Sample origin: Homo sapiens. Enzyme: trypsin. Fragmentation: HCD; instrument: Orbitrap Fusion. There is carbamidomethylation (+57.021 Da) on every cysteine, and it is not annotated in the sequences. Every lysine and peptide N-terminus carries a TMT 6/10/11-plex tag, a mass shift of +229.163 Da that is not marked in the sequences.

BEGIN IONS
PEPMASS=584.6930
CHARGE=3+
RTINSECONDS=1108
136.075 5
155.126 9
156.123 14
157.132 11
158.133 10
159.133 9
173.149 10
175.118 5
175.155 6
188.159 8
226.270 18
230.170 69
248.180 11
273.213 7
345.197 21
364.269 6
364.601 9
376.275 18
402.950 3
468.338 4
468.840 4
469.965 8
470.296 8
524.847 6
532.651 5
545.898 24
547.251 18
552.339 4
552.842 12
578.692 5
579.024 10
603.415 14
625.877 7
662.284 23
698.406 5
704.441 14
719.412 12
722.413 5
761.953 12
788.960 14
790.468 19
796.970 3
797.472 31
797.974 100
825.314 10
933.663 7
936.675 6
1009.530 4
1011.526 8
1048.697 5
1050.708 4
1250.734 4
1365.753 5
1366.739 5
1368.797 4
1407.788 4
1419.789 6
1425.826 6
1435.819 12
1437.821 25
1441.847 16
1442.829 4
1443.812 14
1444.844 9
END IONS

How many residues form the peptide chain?
Its length is 7 residues.

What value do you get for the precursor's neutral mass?
It comes to 1751.057 Da, via (m/z − 1.00728) × 3.

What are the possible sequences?
DSDDKKK
Confidence: highly likely, 90%

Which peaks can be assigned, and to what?
230.170 [tag ion], 545.898 [y3++], 662.284 [b4], 345.197 [b1], 376.275 [y1], 547.251 [b3], 603.415 [y4++], 704.441 [y6++], 579.024 [precursor-NH3+++], 470.296 [y6+++ iso1], 469.965 [y6+++], 578.692 [precursor-H2O+++]